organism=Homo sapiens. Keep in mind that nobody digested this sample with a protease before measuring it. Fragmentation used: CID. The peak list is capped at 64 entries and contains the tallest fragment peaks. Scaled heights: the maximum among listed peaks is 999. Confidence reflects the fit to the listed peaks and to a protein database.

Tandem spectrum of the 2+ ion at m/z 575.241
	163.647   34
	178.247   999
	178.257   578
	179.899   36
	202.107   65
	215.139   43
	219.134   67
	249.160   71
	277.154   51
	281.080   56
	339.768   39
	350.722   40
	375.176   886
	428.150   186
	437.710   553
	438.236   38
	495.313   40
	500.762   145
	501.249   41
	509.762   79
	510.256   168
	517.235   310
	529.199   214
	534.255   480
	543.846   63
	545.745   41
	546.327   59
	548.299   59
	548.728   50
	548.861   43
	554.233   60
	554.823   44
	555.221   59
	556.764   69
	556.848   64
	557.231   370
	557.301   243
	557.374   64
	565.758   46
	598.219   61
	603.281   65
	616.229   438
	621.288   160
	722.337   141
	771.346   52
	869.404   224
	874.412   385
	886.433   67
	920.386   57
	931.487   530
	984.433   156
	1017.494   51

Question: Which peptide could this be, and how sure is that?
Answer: YQLESTFDM(ox)
Reliability: 0.98
Runners-up: none

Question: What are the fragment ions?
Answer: y2+ = 281.080, y3+ = 428.150, y4+ = 529.199, y5+ = 616.229, b4+ = 534.255, b5+ = 621.288, b6+ = 722.337, b7+ = 869.404, b8+ = 984.433, y5-H2O+ = 598.219, b4-NH3+ = 517.235, b5-H2O+ = 603.281

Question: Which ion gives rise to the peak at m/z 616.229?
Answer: mz=616.229; ion=y5+; description=the last 5 residues (STFDM), charge 1+